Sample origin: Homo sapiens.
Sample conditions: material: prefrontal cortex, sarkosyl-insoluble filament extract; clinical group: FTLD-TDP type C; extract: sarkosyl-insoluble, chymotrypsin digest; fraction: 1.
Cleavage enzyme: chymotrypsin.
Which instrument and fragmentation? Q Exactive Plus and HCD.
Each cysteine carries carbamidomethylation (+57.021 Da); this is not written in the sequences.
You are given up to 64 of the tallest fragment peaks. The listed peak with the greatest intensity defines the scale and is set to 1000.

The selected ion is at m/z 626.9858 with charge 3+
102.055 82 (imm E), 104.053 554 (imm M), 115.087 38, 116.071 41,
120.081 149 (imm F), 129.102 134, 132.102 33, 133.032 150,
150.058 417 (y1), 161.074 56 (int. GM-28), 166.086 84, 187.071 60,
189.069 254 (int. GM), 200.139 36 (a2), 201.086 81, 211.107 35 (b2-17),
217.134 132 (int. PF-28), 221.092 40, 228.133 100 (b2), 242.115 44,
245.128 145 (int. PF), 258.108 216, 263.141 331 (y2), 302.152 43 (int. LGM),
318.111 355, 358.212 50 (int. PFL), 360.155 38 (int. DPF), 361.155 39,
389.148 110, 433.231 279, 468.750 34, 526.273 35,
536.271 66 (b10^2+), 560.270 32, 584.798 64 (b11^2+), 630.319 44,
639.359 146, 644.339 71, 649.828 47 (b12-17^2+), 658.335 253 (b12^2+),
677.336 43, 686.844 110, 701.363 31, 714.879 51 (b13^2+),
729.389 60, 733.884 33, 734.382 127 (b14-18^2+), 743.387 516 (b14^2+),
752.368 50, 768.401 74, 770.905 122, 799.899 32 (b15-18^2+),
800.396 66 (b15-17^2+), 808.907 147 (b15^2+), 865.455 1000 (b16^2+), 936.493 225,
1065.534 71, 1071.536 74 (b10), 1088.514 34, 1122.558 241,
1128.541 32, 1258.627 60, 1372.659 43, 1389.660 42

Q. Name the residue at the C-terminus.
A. M = methionine.

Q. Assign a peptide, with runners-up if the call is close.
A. INKEKAGQSDPFLGMIM
Assignment confidence: 99%

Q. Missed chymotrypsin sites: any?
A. Yes, 2; the enzyme did not cut after F12 and L13.

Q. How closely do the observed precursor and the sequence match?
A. From the calculated m/z, 626.9866, an error of -1.3 ppm follows.

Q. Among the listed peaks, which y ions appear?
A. y1 and y2.